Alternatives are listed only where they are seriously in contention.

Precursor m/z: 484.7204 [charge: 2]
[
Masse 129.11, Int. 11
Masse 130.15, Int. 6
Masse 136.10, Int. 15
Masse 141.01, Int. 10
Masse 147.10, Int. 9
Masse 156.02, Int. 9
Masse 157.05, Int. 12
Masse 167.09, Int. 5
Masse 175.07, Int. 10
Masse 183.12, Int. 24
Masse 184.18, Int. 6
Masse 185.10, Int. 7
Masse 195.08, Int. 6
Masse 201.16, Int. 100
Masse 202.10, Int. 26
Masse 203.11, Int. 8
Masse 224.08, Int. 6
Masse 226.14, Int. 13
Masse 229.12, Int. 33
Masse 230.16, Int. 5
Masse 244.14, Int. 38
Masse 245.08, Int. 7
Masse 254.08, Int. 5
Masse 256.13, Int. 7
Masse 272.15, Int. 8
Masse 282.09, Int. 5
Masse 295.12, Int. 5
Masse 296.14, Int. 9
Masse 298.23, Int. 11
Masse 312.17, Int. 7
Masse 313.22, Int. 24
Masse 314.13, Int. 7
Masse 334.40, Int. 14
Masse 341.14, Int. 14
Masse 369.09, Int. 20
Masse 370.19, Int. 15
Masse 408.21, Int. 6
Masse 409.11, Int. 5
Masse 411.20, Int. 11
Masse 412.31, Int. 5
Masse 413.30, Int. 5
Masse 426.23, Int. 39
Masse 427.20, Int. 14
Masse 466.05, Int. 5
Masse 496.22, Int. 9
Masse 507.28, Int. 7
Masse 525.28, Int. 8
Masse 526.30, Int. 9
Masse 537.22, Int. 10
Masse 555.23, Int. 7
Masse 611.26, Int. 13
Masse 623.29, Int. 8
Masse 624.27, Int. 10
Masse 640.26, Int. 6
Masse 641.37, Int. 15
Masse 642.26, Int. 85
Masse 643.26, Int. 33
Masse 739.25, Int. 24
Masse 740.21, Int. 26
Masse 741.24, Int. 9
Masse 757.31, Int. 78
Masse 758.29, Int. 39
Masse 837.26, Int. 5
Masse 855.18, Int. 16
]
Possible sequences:
1. IDSEIS[+79.9663]PK - 0.99
Modifications: phosphorylation on S6; Elemental formula: C38H66N9O18P; Share of listed intensity explained: 58%; Cleavages seen: 5 of 7; Protein: ESF1 homolog (Esf1, Q3V1V3); Protein positions: 151-158; Taxon: Mus musculus
Peak assignments:
y1 147.10
y2 244.14
y3 411.20
y6 740.21
y7 855.18
b2 229.12
y1-H2O 129.11
y2-H2O 226.14
y3-H3PO4 313.22
y4-H3PO4 426.23
y4-NH3 507.28
y5-H3PO4 555.23
y6-H3PO4 642.26
y7-H3PO4 757.31
y7-H2O 837.26
b3-H2O 298.23
a2 201.16
y6-H3PO4 iso1 643.26
y6 iso1 741.24
y7-H3PO4 iso1 758.29

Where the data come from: The material is from Mus musculus. Experimental condition: material: endothelial cells; extract: phosphopeptide enrichment, TiO2. Instrument of acquisition: Orbitrap Fusion Lumos. Low-resolution MS/MS; allow 0.5 m/z on fragment masses.